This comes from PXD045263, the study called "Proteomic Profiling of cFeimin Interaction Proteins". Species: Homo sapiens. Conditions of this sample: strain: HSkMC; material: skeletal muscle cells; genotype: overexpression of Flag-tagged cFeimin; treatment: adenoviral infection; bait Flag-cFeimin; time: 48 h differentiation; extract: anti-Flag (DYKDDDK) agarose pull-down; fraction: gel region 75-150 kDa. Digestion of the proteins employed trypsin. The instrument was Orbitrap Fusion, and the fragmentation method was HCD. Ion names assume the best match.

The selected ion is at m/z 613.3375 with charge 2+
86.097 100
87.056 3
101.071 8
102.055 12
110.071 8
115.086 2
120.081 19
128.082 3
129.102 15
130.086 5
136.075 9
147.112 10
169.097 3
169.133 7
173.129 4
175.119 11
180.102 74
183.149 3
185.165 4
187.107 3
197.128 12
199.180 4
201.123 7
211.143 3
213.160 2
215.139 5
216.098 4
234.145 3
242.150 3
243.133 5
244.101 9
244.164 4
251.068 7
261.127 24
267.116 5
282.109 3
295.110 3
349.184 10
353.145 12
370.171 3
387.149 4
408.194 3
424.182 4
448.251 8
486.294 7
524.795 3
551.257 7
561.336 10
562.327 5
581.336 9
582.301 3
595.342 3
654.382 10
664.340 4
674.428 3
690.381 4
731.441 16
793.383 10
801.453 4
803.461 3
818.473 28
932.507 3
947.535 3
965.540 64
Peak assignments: y1 +R 175.119, y3 +SS 349.184, y4 +V 448.251, y5 +L 561.336, y7 +GL 731.441, y8 +S 818.473, y9 +F 965.540, b2 +LM(ox) 261.127, b3 +F 408.194, y8-NH3 801.453, y9-H2O 947.535, b2-CH4SO 197.128, precursor-CH4SO 2+ 581.336, internal-VS-H2O 169.097, internal-LV-CO 185.165, internal-VS 187.107, internal-LV 213.160, internal-M(ox)F-CO 267.116, internal-M(ox)F 295.110, imm. L/I 86.097, imm. F 120.081
Candidate sequences:
#1 LM(ox)FSGLLVSSR - 99%
Mass error: +5.5 ppm | Share of listed intensity explained: 53% | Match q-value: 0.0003 | Source protein: Condensin complex subunit 3 (NCAPG, Q9BPX3) | Organism: Homo sapiens | Order taken from the database: L1-M2, G5-L6